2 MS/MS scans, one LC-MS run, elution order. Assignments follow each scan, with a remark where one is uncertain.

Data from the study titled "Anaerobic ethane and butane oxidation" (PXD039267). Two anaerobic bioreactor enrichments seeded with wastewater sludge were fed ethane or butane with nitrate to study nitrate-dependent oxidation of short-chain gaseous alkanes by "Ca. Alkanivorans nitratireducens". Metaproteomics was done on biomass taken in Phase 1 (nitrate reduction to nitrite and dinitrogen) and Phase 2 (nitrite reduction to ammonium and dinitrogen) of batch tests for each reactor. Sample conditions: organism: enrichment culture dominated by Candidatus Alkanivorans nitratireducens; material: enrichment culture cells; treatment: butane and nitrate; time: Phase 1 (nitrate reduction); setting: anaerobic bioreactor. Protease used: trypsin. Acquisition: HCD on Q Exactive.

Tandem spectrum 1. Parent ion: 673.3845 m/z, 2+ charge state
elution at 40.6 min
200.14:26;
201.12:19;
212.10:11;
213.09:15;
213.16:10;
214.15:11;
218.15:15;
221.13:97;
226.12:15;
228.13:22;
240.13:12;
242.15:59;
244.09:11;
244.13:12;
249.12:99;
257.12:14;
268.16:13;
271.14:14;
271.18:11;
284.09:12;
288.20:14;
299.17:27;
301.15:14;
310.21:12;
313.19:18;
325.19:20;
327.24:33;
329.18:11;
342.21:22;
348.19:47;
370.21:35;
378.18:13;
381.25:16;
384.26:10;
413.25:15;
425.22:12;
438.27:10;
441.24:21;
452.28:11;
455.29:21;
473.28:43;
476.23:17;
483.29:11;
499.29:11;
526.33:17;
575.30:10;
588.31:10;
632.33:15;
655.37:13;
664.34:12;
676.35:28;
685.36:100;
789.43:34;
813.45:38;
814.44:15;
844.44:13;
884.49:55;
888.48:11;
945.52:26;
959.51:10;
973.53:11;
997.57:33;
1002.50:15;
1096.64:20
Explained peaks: y4 = 473.28, y5 = 588.31, y6 = 685.36, y7 = 813.45, y8 = 884.49, y9 = 997.57, y9(2+) = 499.29, y10 = 1096.64, b2 = 249.12, b3 = 348.19, a2 = 221.13, int. AVQ = 299.17
Peptide: TFVLAKPDAVQR selected as M+1
P(correct): 99%

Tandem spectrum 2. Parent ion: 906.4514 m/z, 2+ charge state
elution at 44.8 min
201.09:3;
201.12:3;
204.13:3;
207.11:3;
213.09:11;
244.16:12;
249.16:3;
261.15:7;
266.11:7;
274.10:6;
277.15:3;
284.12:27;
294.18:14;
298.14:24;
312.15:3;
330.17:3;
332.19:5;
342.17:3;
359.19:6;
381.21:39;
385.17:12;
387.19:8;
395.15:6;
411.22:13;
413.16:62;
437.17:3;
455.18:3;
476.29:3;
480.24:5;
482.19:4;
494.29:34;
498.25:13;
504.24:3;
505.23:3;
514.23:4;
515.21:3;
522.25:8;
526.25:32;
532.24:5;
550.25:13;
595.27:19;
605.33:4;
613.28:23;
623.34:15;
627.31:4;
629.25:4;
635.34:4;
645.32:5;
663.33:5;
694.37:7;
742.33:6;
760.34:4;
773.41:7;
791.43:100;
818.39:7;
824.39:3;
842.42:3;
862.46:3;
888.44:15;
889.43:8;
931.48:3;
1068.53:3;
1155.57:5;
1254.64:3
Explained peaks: y2 = 204.13, y3 = 261.15, y4 = 332.19, y9 = 818.39, y10 = 931.48, y11 = 1068.53, y12 = 1155.57, y13 = 1254.64, b19-17(2+) = 824.39
Peptide: GANGGTVVSHIASDNVAGGK selected as M+1
P(correct): 40%
Could also be: GAN[Deamidated]GGTVVSHIASDNVAGGK (prob. 35%)
Either deamidation, or the instrument picked a heavier isotope.